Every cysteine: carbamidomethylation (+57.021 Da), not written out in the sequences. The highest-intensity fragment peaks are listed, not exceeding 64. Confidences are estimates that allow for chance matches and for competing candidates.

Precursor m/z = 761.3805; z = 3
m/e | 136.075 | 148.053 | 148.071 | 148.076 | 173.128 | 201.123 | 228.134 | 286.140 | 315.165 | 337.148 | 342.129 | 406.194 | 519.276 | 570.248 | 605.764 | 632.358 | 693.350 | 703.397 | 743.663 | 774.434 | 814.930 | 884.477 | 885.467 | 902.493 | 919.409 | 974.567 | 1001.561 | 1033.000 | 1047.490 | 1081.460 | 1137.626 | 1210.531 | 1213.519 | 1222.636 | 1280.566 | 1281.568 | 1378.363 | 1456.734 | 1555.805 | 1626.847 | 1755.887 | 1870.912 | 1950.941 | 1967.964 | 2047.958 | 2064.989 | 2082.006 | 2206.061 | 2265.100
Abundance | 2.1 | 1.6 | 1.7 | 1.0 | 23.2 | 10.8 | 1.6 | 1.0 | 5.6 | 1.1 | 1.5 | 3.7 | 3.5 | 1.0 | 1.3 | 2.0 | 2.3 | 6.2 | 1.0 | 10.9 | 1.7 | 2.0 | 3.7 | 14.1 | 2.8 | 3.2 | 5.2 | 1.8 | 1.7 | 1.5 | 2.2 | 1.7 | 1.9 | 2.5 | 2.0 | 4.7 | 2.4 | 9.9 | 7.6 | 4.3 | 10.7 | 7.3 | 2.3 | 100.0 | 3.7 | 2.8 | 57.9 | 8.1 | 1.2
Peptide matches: unidentified
Measured neutral mass: 2281.120 Da

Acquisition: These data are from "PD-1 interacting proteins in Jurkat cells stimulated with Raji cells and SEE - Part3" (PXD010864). The sample was sourced from Homo sapiens. The sample: strain: Jurkat T cells with Raji B cells; material: cell lysate; extract: Strep-Tactin affinity purification of PD-1 complexes. Proteolysis: trypsin. Mass spectrometer used: Orbitrap Fusion Lumos. The peak lists were processed by MaxQuant, which moves fragments of known charge to their 1+ m/z.